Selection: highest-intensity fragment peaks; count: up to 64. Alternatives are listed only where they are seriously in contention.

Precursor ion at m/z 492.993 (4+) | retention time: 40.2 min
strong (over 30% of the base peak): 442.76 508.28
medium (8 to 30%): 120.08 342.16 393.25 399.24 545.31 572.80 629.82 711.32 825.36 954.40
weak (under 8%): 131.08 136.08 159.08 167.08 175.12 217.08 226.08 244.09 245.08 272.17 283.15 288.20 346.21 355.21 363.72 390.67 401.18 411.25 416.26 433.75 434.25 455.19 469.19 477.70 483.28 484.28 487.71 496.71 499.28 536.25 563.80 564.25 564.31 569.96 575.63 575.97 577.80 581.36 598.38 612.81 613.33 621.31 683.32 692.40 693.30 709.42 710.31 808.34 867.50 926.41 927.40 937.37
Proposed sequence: DERYFNEMSAQGLRPR
Certainty: confident, 99%
Modifications: none; Chemical formula: C83H129N27O27S; Theoretical neutral mass: 1967.9272 Da; Share of listed intensity explained: 79%; Source protein: Coiled-coil domain-containing protein 6 (CCDC6, Q16204); Protein positions: 333-348; Precursor neutral mass: 1967.943 Da
Annotation: y1 = 175.12, y2 = 272.17, y5 = 598.38, y6^2 = 363.72, y7^2 = 399.24, y8^2 = 442.76, y9^2 = 508.28, y10^2 = 572.80, y11^2 = 629.82, y14^3 = 575.63, b2 = 245.08, b3 = 401.18, b4 = 564.25, b5 = 711.32, b6 = 825.36, b7 = 954.40, b7^2 = 477.70, y3-NH3 = 411.25, y5-NH3 = 581.36, y6-NH3 = 709.42, y6-NH3^2 = 355.21, y8-H2O^2 = 433.75, y8-NH3^2 = 434.25, y9-H2O^2 = 499.28, y10-H2O^2 = 563.80, y11-NH3^2 = 621.31, b6-NH3 = 808.34, b7-NH3 = 937.37, b7-NH3^2 = 469.19, a2 = 217.08, a4 = 536.25, a5 = 683.32, a7 = 926.41, int. SA-CO = 131.08, int. SA = 159.08, int. NE-H2O = 226.08, int. NE = 244.09, F immonium = 120.08, Y immonium = 136.08, y14^3 13C = 575.97

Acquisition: Source organism: Homo sapiens. The fragmentation method was HCD.